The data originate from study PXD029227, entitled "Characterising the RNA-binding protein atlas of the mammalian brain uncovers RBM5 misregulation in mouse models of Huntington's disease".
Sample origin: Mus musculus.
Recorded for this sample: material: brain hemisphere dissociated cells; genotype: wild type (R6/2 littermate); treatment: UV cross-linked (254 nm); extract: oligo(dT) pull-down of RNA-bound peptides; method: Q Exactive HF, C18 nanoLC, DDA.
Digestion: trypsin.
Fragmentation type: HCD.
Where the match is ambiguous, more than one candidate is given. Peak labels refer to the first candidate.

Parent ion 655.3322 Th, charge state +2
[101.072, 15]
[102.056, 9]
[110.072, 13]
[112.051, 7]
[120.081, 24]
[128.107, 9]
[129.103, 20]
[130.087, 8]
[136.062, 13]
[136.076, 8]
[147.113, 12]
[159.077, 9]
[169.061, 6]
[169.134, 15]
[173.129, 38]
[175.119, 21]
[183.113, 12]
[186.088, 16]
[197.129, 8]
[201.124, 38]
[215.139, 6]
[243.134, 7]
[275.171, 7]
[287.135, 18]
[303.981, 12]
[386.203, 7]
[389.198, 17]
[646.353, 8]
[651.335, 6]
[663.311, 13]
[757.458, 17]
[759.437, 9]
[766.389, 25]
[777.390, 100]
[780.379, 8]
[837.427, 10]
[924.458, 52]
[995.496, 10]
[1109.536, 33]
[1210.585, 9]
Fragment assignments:
| m/z | ion |
|---|---|
| 175.119 | y1 |
| 777.390 | y6 |
| 389.198 | y6^2 |
| 924.458 | y7 |
| 1109.536 | y9 |
| 1210.585 | y10 |
| 201.124 | b2 |
| 386.203 | b4 |
| 663.311 | y5-NH3 |
| 183.113 | b2-H2O |
| 173.129 | a2 |
| 159.077 | internal-TG |
| 186.088 | internal-GQ |
| 287.135 | internal-TGQ |
| 101.072 | Imm-Q |
| 120.081 | Imm-F |
Candidate sequences:
1. VTGQFPW[Dioxidation]SSLR: fairly confident
Monoisotopic mass: 1308.6462 Da
Error: +2.7 ppm
Intensity explained: 63%
Backbone bonds with an ion: 5 of 10
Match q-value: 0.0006
Protein's organism: Mus musculus